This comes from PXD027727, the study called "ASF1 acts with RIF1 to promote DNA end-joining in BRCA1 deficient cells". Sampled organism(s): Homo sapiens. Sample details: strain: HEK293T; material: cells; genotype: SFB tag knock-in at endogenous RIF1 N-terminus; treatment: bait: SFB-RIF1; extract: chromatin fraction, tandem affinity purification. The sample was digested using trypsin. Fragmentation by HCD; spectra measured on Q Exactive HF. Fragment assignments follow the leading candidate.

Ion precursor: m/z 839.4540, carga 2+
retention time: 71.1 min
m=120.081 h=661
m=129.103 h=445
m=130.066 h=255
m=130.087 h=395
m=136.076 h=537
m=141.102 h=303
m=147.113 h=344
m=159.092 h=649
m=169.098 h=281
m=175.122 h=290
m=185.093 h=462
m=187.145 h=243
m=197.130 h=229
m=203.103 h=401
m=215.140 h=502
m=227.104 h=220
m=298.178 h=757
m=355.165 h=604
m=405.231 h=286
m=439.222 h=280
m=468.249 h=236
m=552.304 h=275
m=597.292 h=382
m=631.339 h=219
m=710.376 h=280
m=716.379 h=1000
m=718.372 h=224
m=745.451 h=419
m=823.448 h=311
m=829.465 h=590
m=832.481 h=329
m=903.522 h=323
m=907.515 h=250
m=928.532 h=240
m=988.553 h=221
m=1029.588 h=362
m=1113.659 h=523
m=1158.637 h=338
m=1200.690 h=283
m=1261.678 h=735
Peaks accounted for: {"298.178": "b3-18", "1261.678": "y10", "136.076": "Imm-Y", "185.093": "b2-18", "129.103": "y1-18", "203.103": "b2", "130.087": "y1-17", "597.292": "int(PEQLE)", "147.113": "y1", "439.222": "y3", "710.376": "int(PEQLEI)", "552.304": "y4", "907.515": "y7", "468.249": "int(PEQL)", "631.339": "y10(2+)"}
Proposed peptides:
- TTITPEQLEILYEK, strong, 90%
Modified residues: none
Molecular formula: C76H124N16O26
Matched intensity: 38%
Bond coverage: 6 of 13
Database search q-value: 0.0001
Source protein: Zinc finger homeobox protein 4 (ZFHX4, Q86UP3)
Taxon: Homo sapiens
Observed mass: 1676.893 Da
Order not fixed by the main ion series: I3-T4, P5-Q7, L8-I10, Y12-E13